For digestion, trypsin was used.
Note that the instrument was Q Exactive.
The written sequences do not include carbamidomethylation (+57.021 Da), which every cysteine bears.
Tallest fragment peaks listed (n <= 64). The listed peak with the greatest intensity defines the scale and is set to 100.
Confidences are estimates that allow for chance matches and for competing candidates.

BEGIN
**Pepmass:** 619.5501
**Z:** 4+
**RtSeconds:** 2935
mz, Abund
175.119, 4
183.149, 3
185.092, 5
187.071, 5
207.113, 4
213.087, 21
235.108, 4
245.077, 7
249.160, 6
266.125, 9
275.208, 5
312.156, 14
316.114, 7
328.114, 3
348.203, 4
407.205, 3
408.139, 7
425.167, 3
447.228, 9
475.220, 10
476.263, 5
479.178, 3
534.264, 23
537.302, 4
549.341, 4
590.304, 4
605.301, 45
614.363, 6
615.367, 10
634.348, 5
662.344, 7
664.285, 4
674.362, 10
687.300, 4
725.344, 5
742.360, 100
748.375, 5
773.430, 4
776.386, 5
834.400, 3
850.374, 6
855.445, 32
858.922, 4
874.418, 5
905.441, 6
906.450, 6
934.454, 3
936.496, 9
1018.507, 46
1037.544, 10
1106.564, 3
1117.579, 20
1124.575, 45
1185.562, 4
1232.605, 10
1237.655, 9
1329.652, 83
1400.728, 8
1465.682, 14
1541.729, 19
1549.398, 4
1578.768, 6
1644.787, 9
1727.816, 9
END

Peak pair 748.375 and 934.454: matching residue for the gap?
Observed difference: 186.079. Matching residue: tryptophan (W). Residue mass: 186.079.

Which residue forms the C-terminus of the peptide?
The residue is arginine (R).

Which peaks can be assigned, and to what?
175.119 y1 +R
447.228 y4 +SGQ
534.264 y5 +S
605.301 y6 +A
742.360 y7 +H
855.445 y8 +I
1018.507 y9 +Y
1117.579 y10 +V
1232.605 y11 +D
1329.652 y12 +P
1541.729 y14 +PD
1727.816 y15 +W
748.375 b7
934.454 b8 +W
185.092 internal PD-28
213.087 internal PD
266.125 internal HQ
312.156 internal PDV
328.114 internal DPD
348.203 internal PIH
425.167 internal PDPD
475.220 internal PDVY
476.263 internal PIHQ
662.344 internal PIHQW
687.300 internal PDPDVY

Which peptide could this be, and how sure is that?
ASNPIHQWPDPDVYIHASSGQR
Match probability: 99%
Probably mixed in: AAADEYISTYVHFDKK/3 at m/z 619.97, with y2 275.208, y4 537.302, y5 674.362, y6 773.430, y7 936.496, y8 1037.544, y9 1124.575, y10 1237.655, y11 1400.728, y13 1644.787